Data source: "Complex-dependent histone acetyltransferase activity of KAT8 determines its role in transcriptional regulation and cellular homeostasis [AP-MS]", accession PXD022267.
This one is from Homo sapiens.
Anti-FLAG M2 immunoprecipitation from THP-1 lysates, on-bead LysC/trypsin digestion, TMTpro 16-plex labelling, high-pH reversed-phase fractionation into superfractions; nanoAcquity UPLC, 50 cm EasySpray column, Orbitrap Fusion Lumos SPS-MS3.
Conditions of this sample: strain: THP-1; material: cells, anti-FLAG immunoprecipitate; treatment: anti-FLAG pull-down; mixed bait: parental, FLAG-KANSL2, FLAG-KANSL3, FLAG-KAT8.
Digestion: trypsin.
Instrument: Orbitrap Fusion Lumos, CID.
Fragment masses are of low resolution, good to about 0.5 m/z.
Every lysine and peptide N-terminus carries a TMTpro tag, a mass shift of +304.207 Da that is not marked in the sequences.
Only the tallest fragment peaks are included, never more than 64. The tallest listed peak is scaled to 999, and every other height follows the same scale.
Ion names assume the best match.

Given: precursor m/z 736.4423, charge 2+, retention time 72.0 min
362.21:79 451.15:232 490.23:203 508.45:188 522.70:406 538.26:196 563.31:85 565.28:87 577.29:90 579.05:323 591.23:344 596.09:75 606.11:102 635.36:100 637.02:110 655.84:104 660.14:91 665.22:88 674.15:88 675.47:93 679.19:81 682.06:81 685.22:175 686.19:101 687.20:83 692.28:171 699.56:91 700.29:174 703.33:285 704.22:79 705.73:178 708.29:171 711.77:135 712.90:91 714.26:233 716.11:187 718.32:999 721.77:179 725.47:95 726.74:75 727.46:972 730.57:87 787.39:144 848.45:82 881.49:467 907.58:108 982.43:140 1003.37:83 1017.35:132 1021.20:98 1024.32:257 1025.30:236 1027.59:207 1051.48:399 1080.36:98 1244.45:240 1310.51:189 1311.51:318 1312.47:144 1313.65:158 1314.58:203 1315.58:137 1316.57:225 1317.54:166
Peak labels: prec-H2O²⁺ 727.46, y5 881.49, b3 591.23, y1 451.15, b2 490.23, y2 538.26, y3 685.22, b5 787.39, y6 982.43, y3 isotope 686.19, a3 563.31, b7-H2O 1003.37, b1 362.21
Sequence: GQTPVFSK (confident, 99%)
Matched intensity: 27% | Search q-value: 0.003 | Source protein: Large ribosomal subunit protein uL5 (RPL11, P62913) | Measured neutral mass: 1470.870 Da | Peptide ends: one end was not made by the enzyme